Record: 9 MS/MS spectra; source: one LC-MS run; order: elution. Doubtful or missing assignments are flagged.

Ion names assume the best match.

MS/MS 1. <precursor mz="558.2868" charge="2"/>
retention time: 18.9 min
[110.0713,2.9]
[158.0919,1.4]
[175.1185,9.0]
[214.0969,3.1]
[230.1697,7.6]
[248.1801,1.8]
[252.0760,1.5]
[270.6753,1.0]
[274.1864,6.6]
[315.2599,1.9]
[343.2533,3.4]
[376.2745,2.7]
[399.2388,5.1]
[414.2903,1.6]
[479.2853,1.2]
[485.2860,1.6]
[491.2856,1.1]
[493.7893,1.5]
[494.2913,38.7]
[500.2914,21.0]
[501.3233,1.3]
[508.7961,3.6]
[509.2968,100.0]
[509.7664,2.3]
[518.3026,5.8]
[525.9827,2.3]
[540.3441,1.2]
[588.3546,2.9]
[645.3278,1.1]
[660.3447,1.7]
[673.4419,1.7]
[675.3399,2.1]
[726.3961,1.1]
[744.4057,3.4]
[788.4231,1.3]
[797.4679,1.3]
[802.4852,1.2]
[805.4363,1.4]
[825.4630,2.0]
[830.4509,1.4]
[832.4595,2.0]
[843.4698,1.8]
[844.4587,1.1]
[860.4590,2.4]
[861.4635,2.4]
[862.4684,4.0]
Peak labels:
m/z 509.2968: p-98(2+)
m/z 175.1185: y1
m/z 230.1697: tag ion
m/z 274.1864: y2
m/z 744.4057: b6-98
m/z 343.2533: b1
m/z 588.3546: b4
m/z 675.3399: y7-98
m/z 315.2599: a1
m/z 843.4698: b7-98
m/z 414.2903: b2
m/z 158.0919: y1-17
m/z 501.3233: b3
Putative IDs:
1. [+229.1629]-LASSSS[+79.9663]VR [60%]
2. [+229.1629]-LASSS[+79.9663]SVR [35%]

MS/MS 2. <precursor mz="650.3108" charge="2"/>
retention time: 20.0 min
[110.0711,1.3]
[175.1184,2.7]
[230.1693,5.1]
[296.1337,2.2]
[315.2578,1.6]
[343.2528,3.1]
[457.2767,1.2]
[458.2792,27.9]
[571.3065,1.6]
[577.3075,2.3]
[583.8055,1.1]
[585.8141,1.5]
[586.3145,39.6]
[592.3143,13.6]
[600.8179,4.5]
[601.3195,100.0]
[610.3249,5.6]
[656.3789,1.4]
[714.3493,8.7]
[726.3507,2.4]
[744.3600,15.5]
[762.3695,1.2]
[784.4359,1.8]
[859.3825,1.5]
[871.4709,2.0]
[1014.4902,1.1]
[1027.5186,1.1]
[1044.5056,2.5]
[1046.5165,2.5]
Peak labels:
m/z 601.3195: p-98(2+)
m/z 458.2792: b2
m/z 744.3600: y7-98
m/z 230.1693: tag ion
m/z 343.2528: b1
m/z 175.1184: y1
m/z 871.4709: b6
m/z 784.4359: b5
m/z 315.2578: a1
m/z 859.3825: y8-98
m/z 656.3789: b4
m/z 1027.5186: b8-98
Putative IDs:
1. [+229.1629]-LDPTQSS[+79.9663]SR [50%]
2. [+229.1629]-LDPTQSSS[+79.9663]R [45%]

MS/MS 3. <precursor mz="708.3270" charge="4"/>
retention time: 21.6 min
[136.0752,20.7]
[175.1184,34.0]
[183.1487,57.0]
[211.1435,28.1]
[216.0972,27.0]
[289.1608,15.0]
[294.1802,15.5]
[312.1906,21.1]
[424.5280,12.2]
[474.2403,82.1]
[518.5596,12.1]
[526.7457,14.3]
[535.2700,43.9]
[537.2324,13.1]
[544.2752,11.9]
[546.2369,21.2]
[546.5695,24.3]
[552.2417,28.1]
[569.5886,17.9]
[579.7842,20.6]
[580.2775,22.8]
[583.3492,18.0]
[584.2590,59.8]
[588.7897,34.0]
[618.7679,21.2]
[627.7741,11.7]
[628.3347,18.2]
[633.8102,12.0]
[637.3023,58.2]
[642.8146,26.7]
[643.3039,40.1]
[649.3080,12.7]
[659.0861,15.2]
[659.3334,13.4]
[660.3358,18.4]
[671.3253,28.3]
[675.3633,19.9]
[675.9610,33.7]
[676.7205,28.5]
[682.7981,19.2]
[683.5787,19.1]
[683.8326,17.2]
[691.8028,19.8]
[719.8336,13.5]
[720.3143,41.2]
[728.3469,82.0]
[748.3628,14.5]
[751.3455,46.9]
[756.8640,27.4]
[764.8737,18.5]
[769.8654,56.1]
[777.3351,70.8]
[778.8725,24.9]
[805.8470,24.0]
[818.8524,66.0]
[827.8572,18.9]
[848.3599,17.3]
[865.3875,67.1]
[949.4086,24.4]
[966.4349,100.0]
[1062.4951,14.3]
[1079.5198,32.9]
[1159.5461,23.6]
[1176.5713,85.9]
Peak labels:
m/z 966.4349: y8
m/z 1176.5713: y10
m/z 474.2403: y4
m/z 728.3469: b11-98(2+)
m/z 777.3351: b11(2+)
m/z 865.3875: y7
m/z 818.8524: b12-18(2+)
m/z 584.2590: b7(2+)
m/z 637.3023: y5
m/z 183.1487: PL-28 internal
m/z 751.3455: y6
m/z 535.2700: b7-98(2+)
m/z 720.3143: b10(2+)
m/z 175.1184: y1
m/z 588.7897: y10(2+)
m/z 1079.5198: y9
m/z 671.3253: b10-98(2+)
m/z 552.2417: b12(3+)
m/z 211.1435: PL internal
m/z 216.0972: QS internal
m/z 642.8146: b9-98(2+)
m/z 778.8725: b12-98(2+)
m/z 949.4086: y8-17
m/z 1159.5461: y10-17
m/z 580.2775: y10-17(2+)
m/z 618.7679: b8-18(2+)
m/z 312.1906: TPL internal
m/z 136.0752: imm. Y
m/z 579.7842: y10-18(2+)
m/z 691.8028: b9(2+)
m/z 682.7981: b9-18(2+)
m/z 827.8572: b12(2+)
m/z 583.3492: b3-18
m/z 848.3599: y7-17
m/z 683.8326: p-98(4+)
m/z 294.1802: TPL-18 internal
m/z 289.1608: y2
m/z 1062.4951: y9-17
m/z 526.7457: b6(2+)
m/z 518.5596: b11(3+)
m/z 627.7741: b8(2+)
Putative IDs:
1. [+229.1629]-RQSS[+79.9663]HFDSQGNTPLTNNYGQNR [55%]
2. [+229.1629]-RQS[+79.9663]SHFDSQGNTPLTNNYGQNR [40%]

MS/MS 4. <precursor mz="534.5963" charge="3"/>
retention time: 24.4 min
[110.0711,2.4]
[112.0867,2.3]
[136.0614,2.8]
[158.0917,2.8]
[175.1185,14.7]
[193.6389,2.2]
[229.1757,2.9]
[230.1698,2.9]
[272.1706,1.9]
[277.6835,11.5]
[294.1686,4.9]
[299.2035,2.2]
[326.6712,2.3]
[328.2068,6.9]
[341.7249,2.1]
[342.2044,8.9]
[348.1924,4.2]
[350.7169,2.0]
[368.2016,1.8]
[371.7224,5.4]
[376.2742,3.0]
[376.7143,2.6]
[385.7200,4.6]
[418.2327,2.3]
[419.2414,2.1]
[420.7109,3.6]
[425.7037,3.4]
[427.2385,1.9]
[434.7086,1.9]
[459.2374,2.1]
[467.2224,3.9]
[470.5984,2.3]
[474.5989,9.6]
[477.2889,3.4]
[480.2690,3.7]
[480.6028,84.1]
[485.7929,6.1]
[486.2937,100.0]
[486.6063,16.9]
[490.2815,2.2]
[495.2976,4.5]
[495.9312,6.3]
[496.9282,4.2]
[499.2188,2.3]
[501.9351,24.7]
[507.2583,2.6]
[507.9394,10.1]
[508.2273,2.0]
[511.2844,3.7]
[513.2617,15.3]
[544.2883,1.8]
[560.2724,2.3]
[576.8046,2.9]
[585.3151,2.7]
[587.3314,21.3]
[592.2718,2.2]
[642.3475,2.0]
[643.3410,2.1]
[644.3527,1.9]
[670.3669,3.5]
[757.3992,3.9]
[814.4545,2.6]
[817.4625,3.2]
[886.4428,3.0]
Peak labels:
m/z 501.9351: p-98(3+)
m/z 587.3314: y5
m/z 513.2617: p-64(3+)
m/z 175.1185: y1
m/z 277.6835: b3-98(2+)
m/z 342.2044: b4-98(2+)
m/z 294.1686: y5(2+)
m/z 385.7200: b5-98(2+)
m/z 757.3992: y7-64
m/z 670.3669: y6-64
m/z 425.7037: b5-18(2+)
m/z 886.4428: y8-64
m/z 230.1698: tag ion
m/z 158.0917: y1-17
m/z 326.6712: b3(2+)
m/z 112.0867: imm. R-17
m/z 499.2188: b6-18(2+)
m/z 592.2718: b8(2+)
m/z 490.2815: y4
m/z 193.6389: b1(2+)
m/z 419.2414: y3
m/z 459.2374: b6-98(2+)
m/z 508.2273: b6(2+)
m/z 434.7086: b5(2+)
Putative IDs:
1. [+229.1629]-RVS[+79.9663]ESM[+15.9949]PAMLR [99%]
Mods: a TMT 6/10/11-plex tag on the N-terminus, phosphorylation on S3 and oxidation on M6 | Intensity explained: 31%

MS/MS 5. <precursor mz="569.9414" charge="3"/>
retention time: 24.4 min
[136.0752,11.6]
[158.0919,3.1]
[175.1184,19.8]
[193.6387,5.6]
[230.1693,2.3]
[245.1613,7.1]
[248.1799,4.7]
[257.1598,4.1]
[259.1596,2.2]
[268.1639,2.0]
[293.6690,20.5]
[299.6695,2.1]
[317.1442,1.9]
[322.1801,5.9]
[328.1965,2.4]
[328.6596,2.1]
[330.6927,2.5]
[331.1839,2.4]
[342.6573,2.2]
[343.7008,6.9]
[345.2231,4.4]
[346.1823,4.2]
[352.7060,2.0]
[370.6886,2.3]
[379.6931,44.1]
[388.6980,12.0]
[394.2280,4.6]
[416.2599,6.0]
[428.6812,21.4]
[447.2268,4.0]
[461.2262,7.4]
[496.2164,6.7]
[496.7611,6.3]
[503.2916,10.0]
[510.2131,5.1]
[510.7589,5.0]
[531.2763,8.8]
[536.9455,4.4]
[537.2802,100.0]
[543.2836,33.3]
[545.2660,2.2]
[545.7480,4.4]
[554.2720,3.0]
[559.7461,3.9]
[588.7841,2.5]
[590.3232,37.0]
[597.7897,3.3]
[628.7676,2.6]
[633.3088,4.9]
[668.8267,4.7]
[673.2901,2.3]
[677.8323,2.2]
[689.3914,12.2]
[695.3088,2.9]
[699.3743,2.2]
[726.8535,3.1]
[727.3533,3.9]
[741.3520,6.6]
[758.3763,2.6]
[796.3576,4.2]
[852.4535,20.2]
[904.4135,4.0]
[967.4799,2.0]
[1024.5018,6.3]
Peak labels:
m/z 537.2802: p-98(3+)
m/z 379.6931: b5-98(2+)
m/z 590.3232: y6
m/z 428.6812: b5(2+)
m/z 293.6690: b3-98(2+)
m/z 852.4535: y8
m/z 175.1184: y1
m/z 689.3914: y7
m/z 136.0752: imm. Y
m/z 503.2916: y5
m/z 461.2262: b6-98(2+)
m/z 1024.5018: y10
m/z 416.2599: y4
m/z 322.1801: b4-98(2+)
m/z 193.6387: b1(2+)
m/z 510.2131: b6(2+)
m/z 510.7589: b7-98(2+)
m/z 633.3088: b10-98(2+)
m/z 668.8267: b11-98(2+)
m/z 345.2231: y3
m/z 257.1598: y2-17
m/z 559.7461: b7(2+)
m/z 597.7897: b9-98(2+)
m/z 158.0919: y1-17
m/z 554.2720: b8-98(2+)
m/z 758.3763: b5-98
m/z 328.1965: y3-17
m/z 230.1693: tag ion
m/z 673.2901: b10-18(2+)
m/z 342.6573: b3(2+)
m/z 259.1596: b2(2+)
m/z 967.4799: y9
m/z 317.1442: SSAA internal
Putative IDs:
1. [+229.1629]-RMS[+79.9663]GDYVSSAAVR [99%]
Mods: a TMT 6/10/11-plex tag on the N-terminus and phosphorylation on S3 | Intensity explained: 71%

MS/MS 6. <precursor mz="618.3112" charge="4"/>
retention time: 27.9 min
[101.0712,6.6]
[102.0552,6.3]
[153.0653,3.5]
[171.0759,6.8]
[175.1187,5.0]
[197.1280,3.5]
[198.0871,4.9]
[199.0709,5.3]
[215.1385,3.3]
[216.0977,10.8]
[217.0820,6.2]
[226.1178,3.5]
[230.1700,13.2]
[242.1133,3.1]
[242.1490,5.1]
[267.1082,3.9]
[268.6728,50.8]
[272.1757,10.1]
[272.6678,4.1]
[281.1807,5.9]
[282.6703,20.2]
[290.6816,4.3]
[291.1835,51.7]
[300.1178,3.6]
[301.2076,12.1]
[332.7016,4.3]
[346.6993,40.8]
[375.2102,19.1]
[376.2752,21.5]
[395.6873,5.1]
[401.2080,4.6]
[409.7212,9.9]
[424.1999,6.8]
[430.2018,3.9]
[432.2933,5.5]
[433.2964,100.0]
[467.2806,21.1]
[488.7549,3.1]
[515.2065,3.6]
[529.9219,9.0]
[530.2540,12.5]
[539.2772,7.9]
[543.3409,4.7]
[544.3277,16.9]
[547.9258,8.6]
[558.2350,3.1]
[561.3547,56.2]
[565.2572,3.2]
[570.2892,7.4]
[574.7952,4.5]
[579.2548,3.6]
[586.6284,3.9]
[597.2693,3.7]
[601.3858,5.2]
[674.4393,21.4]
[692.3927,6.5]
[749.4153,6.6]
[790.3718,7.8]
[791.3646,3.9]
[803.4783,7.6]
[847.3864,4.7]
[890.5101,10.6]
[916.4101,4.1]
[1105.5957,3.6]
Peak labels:
m/z 433.2964: y2
m/z 561.3547: y3
m/z 376.2752: y1
m/z 674.4393: y4
m/z 467.2806: b3-98
m/z 544.3277: y3-17
m/z 230.1700: tag ion
m/z 301.2076: b1
m/z 216.0977: TN internal
m/z 890.5101: y6
m/z 790.3718: b5
m/z 803.4783: y5
m/z 101.0712: imm. Q
m/z 749.4153: b6-98
m/z 692.3927: b5-98
m/z 102.0552: imm. E
m/z 217.0820: SE internal
m/z 281.1807: y3(2+)
m/z 199.0709: SE-18 internal
m/z 242.1490: LQ internal
m/z 198.0871: TN-18 internal
m/z 847.3864: b6
m/z 543.3409: y3-18
m/z 272.6678: y3-17(2+)
m/z 916.4101: b7-18
m/z 1105.5957: y8
m/z 226.1178: PQ internal
m/z 565.2572: b3
Putative IDs:
1. [+229.1629]-APS[+79.9663]PQGSTGTATNTSELQGK[+229.1629] [99%]
Mods: a TMT 6/10/11-plex tag on the N-terminus, phosphorylation on S3 and a TMT 6/10/11-plex tag on K20 | Intensity explained: 52%

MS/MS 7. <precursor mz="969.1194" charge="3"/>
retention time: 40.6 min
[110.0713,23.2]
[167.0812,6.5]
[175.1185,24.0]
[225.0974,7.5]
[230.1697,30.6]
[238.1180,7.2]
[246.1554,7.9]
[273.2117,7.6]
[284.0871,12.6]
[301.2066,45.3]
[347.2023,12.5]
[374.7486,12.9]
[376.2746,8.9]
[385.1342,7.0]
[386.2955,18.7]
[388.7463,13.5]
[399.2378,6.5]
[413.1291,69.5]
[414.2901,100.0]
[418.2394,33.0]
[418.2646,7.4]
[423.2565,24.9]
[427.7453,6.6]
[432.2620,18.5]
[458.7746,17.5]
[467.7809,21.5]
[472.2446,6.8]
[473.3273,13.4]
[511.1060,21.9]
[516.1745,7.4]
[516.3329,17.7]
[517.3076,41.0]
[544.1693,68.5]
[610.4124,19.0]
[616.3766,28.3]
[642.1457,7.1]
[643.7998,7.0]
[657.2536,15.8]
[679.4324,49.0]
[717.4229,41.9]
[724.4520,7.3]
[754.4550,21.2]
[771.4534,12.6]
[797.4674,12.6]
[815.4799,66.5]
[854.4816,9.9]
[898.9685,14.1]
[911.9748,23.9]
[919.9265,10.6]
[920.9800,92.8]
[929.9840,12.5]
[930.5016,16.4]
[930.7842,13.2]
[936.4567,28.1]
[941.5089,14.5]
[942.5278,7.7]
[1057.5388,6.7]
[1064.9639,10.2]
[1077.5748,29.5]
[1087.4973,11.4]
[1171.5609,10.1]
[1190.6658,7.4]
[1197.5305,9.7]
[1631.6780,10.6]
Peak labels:
m/z 414.2901: b2
m/z 679.4324: b5-98
m/z 301.2066: b1
m/z 717.4229: y7
m/z 517.3076: y5
m/z 418.2394: y4
m/z 230.1697: tag ion
m/z 616.3766: y6
m/z 936.4567: p-98(3+)
m/z 175.1185: y1
m/z 110.0713: imm. H
m/z 610.4124: b4
m/z 386.2955: a2
m/z 941.5089: y9
m/z 347.2023: y3
m/z 1631.6780: y15
m/z 1064.9639: y20(2+)
m/z 1171.5609: y11
m/z 854.4816: y8
m/z 1197.5305: y23-98(2+)
m/z 246.1554: y2
m/z 273.2117: a1
m/z 225.0974: SH internal
m/z 643.7998: y12(2+)
m/z 427.7453: y8(2+)
Putative IDs:
1. [+229.1629]-AIPVS[+79.9663]PSALEDDDDDDSHTVVATAR [99%]
Mods: a TMT 6/10/11-plex tag on the N-terminus and phosphorylation on S5 | Intensity explained: 44%

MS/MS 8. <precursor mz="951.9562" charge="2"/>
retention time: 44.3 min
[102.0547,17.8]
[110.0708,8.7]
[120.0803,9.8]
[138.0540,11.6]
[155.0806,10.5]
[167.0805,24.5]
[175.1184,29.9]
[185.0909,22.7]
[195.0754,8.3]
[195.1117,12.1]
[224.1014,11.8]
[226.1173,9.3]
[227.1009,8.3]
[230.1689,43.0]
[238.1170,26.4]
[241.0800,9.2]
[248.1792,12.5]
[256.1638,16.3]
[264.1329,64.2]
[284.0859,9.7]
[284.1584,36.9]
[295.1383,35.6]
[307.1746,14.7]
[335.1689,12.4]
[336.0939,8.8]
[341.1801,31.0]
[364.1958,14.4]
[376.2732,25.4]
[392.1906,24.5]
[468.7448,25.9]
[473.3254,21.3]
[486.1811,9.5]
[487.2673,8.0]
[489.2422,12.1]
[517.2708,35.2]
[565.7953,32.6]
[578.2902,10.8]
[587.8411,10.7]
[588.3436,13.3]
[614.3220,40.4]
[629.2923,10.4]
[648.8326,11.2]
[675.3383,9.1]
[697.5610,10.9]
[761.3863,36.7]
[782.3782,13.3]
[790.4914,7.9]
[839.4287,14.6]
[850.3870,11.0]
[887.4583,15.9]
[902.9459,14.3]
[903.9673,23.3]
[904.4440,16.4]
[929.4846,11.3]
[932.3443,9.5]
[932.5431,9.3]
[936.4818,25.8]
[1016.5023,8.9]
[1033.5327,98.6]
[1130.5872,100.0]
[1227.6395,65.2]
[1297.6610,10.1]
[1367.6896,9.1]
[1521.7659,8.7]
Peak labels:
m/z 1130.5872: y9
m/z 1033.5327: y8
m/z 1227.6395: y10
m/z 614.3220: y10(2+)
m/z 284.1584: b3
m/z 761.3863: y14-98(2+)
m/z 517.2708: y8(2+)
m/z 565.7953: y9(2+)
m/z 341.1801: b4
m/z 175.1184: y1
m/z 936.4818: y7
m/z 167.0805: b2-18
m/z 185.0909: b2
m/z 256.1638: a3
m/z 839.4287: y6
m/z 195.1117: PP internal
m/z 648.8326: y11-98(2+)
m/z 578.2902: b7-98
m/z 155.0806: GP internal
m/z 629.2923: y4
m/z 226.1173: GPA internal
m/z 1367.6896: y12-98
m/z 675.3383: b8-98
m/z 1016.5023: y8-17
m/z 336.0939: PAS[+79.9663] internal
m/z 110.0708: imm. H
m/z 1521.7659: y14-98
Putative IDs:
1. [+42.0106]-AAVGPAS[+79.9663]PPPPPLWMHR [99%]
Mods: acetylation on the N-terminus and phosphorylation on S7 | Intensity explained: 54%

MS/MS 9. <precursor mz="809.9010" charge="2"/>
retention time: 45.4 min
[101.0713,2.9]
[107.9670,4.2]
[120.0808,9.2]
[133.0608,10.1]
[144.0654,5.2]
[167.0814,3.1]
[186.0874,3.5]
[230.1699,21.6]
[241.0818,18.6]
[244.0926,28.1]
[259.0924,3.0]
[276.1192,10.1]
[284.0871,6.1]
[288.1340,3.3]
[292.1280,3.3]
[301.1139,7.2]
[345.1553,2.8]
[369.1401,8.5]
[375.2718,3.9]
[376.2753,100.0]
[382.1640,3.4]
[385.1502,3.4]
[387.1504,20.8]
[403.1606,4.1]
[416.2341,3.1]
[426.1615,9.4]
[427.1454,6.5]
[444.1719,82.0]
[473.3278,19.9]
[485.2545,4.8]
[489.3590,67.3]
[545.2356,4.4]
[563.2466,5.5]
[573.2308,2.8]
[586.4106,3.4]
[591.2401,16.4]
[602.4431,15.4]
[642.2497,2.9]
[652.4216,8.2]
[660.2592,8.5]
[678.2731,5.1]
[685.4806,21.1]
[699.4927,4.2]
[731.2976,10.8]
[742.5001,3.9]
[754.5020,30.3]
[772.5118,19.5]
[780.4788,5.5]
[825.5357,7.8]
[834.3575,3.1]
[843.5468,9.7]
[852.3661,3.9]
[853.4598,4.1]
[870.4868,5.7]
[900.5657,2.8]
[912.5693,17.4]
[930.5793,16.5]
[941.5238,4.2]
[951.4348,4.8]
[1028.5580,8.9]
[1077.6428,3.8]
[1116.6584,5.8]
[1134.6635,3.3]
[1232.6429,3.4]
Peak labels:
m/z 376.2753: y1
m/z 444.1719: b4
m/z 489.3590: y2
m/z 244.0926: DQ internal
m/z 230.1699: tag ion
m/z 685.4806: y4-98
m/z 387.1504: b3
m/z 772.5118: y5-98
m/z 241.0818: b2-18
m/z 930.5793: y7-98
m/z 591.2401: b5
m/z 602.4431: y3
m/z 731.2976: b7-18
m/z 843.5468: y6-98
m/z 426.1615: b4-18
m/z 120.0808: imm. F
m/z 1028.5580: y7
m/z 660.2592: b6-18
m/z 369.1401: b3-18
m/z 301.1139: DQG internal
m/z 427.1454: b4-17
m/z 870.4868: y5
m/z 563.2466: a5
m/z 144.0654: b1
m/z 678.2731: b6
m/z 941.5238: y6
m/z 853.4598: y5-17
m/z 1077.6428: y8-98
m/z 186.0874: QG internal
m/z 1232.6429: y9
m/z 292.1280: GFS internal
m/z 1134.6635: y9-98
m/z 259.0924: b2
m/z 101.0713: imm. Q
m/z 573.2308: b5-18
Putative IDs:
1. [+42.0106]-TDQGFSAST[+79.9663]LLK[+229.1629] [80%]
2. [+42.0106]-TDQGFSAS[+79.9663]TLLK[+229.1629] [15%]

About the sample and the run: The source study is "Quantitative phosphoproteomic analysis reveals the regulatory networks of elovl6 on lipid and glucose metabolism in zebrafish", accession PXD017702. The sample was taken from Danio rerio. The study asks how loss of the fatty acid elongase elovl6 rewires lipid and glucose metabolism in zebrafish liver. Livers of wild-type and elovl6 knockout fish (three fish pooled per sample, three samples per genotype) were analysed by transcriptomics, TMT proteomics and TMT phosphoproteomics. These runs are high-pH fractions of one TMT-labelled, phosphopeptide-enriched pool holding both genotypes. Sample conditions: material: liver; extract: IMAC phosphopeptide enrichment; tmt mix: wild type and elovl6 knockout livers. Digestion: trypsin. Recorded with HCD fragmentation (instrument: Q Exactive Plus).